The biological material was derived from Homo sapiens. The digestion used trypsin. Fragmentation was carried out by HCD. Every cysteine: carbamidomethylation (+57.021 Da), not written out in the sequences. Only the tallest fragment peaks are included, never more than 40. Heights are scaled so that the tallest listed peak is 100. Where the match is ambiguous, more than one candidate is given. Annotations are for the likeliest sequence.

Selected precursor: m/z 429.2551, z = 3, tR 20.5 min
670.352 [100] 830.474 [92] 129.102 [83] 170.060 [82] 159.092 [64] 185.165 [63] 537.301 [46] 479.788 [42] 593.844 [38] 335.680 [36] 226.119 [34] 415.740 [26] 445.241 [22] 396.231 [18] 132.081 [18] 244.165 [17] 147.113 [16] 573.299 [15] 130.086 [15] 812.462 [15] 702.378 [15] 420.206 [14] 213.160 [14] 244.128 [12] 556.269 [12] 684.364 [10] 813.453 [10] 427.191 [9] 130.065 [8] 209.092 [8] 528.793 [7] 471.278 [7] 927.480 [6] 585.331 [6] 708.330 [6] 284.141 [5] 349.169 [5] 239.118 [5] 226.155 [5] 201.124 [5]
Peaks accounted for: {"129.10": "y1-H2O+", "130.09": "y1-NH3+", "147.11": "y1+", "185.17": "a2+", "213.16": "b2+", "396.23": "y10+++", "415.74": "y7++", "471.28": "y8-NH3++", "479.79": "y8++", "528.79": "y9-NH3++", "537.30": "y9++", "585.33": "y10-NH3++", "593.84": "y10++", "684.36": "internal PSRLTE", "812.46": "y7-H2O+", "813.45": "y7-NH3+", "830.47": "y7+"}
Suggested sequence: VLDKPSRLTEK (prob. 99%)
Mods: none
Elemental formula: C56H100N16O18
Calculated mass: 1284.7402 Da
Error: +2.6 ppm
Cleavages seen: 5 of 10
Protein match: Periphilin-1 (PPHLN1, Q8NEY8)
Residues: 217-227
Protein's organism: Homo sapiens
Observed mass: 1284.743 Da
Residues the ladder does not order: P5-E10